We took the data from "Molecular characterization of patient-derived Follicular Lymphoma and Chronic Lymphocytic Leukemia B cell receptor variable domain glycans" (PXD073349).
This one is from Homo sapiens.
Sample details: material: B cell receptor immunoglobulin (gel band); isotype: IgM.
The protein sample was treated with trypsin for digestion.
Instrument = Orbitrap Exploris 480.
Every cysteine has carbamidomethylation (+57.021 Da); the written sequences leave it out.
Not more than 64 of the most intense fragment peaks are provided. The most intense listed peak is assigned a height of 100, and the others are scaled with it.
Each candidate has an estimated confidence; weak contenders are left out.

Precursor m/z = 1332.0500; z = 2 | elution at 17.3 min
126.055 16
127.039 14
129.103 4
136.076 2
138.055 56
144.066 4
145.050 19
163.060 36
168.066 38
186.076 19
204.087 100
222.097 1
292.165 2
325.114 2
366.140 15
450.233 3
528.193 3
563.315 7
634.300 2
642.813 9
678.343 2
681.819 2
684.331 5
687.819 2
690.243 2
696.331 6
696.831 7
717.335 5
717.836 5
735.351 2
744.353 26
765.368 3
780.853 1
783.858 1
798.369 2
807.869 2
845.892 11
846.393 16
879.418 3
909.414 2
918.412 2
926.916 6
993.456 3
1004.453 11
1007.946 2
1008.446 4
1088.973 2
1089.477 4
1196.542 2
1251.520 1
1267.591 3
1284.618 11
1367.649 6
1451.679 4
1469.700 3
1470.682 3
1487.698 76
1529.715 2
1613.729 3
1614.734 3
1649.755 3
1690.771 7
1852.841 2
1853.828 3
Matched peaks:
450.23: y4
563.32: y5
678.34: y6
765.37: y7
879.42: y8
993.46: y9
292.17: b2
138.06: HexNAc fragment
144.07: HexNAc fragment
168.07: HexNAc-2H2O
186.08: HexNAc-H2O
204.09: HexNAc
366.14: HexHexNAc
528.19: Hex2HexNAc
642.81: Y0++
744.35: Y1++
845.89: Y2++
926.92: Y3++
1007.95: Y4++
1088.97: Y5++
1284.62: Y0
1487.70: Y1
1690.77: Y2
1852.84: Y3
136.08: Imm-Y
846.39: Y2++ isotope
1008.45: Y4++ isotope
1089.48: Y5++ isotope
Assignment: YKN(HexNAc2Hex6)NSDISSTR
Estimated probability: 90%
Formula: C104H171N19O61 | Calculated mass: 2662.0863 Da | Error: -0.3 ppm | Intensity explained: 70% | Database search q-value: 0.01 | Taxon: Homo sapiens | Observed mass: 2662.085 Da